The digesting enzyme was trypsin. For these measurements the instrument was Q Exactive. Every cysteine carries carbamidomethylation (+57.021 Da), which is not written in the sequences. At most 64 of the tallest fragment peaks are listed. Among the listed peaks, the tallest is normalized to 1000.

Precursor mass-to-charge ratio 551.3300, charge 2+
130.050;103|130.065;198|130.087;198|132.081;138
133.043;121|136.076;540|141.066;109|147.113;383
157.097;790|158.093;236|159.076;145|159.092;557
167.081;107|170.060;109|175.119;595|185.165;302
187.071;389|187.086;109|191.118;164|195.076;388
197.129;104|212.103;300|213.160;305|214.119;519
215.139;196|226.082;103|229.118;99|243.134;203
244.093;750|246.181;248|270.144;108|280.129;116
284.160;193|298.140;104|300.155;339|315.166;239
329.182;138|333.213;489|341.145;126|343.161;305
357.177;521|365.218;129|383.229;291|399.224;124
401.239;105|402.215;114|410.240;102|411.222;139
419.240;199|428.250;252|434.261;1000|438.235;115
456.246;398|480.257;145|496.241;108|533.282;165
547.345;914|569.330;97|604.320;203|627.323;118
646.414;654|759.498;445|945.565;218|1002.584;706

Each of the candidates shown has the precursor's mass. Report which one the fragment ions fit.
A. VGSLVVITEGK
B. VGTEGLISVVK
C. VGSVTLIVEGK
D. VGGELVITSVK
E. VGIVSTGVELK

Result: D, VGGELVITSVK. Matched b and y ions: 4 for A, 5 for B, 4 for C, 13 for D and 4 for E.

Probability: 99%
Matched peaks:
130.087  y1-NH3+
147.113  y1+
157.097  b2+
159.076  int. GE-CO
185.165  int. LV-CO
187.071  int. GE
197.129  int. IT-H2O
213.160  int. LV
214.119  b3+
215.139  int. IT
226.082  int. GGE-H2O
243.134  int. EL
244.093  int. GGE
246.181  y2+
300.155  int. GEL
315.166  a4+
333.213  y3+
343.161  b4+
357.177  int. GGEL
399.224  int. GELV
401.239  int. VITS
428.250  a5+
434.261  y4+
438.235  b5-H2O+
456.246  b5+
547.345  y5+
646.414  y6+
759.498  y7+
945.565  y9+
1002.584  y10+